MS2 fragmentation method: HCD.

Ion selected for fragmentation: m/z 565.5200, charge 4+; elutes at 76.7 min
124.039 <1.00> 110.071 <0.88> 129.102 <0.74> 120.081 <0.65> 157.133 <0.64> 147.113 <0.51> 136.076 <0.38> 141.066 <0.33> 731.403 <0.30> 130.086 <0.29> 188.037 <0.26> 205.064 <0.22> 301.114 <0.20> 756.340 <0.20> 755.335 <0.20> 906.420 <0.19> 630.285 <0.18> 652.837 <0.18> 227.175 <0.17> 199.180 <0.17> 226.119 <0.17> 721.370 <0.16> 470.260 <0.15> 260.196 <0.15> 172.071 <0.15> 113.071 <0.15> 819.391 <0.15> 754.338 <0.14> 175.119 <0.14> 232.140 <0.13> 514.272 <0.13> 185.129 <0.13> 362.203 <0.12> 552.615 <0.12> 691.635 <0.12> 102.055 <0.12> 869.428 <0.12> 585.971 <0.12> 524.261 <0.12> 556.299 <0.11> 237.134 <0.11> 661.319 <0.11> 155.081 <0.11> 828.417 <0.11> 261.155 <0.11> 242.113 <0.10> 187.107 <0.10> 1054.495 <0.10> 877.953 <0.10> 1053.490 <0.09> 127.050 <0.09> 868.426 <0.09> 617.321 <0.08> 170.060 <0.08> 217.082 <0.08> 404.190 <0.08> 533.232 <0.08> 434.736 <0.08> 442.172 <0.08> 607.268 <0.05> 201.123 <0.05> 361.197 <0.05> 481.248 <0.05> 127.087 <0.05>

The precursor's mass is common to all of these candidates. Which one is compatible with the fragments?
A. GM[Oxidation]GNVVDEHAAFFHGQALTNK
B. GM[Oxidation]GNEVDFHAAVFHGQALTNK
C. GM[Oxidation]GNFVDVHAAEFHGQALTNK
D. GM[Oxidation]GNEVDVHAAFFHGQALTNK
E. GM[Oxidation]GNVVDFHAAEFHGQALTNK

D. Matched b and y fragment ions: 11 for A, 10 for B, 7 for C, 14 for D and 7 for E.

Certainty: very high, 99%
Matched peaks: imm. E 102.055 | imm. H 110.071 | imm. F 120.081 | y1-H2O 129.102 | y1-NH3 130.086 | b2-CH4SO 141.066 | y1 147.113 | b2 205.064 | y2 261.155 | int GNE 301.114 | y3 362.203 | y8++ 434.736 | y13+++ 481.248 | y14+++ 514.272 | y15+++ 552.615 | y11++ 617.321 | y12++ 652.837 | y13++ 721.370 | y7 731.403 | b8-CH4SO 754.338 | y15++ 828.417 | y16++ 877.953